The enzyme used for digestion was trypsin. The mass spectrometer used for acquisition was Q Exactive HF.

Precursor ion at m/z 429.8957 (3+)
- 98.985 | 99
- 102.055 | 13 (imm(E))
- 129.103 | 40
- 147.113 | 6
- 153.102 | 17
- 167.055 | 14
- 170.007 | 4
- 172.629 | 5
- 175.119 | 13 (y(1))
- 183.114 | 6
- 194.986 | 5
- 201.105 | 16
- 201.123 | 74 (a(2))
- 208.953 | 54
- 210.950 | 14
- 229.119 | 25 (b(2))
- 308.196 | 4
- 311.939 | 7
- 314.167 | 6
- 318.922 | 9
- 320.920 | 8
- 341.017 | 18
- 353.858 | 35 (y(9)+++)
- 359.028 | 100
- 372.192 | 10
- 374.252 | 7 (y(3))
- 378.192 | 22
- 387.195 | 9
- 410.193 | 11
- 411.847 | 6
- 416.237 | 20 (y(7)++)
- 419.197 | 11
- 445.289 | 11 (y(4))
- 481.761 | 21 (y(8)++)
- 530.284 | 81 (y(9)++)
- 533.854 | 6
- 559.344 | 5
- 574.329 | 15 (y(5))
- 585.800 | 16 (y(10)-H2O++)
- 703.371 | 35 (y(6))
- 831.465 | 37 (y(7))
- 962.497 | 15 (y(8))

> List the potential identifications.
VEPMKEEAAKR (almost certain, 99%)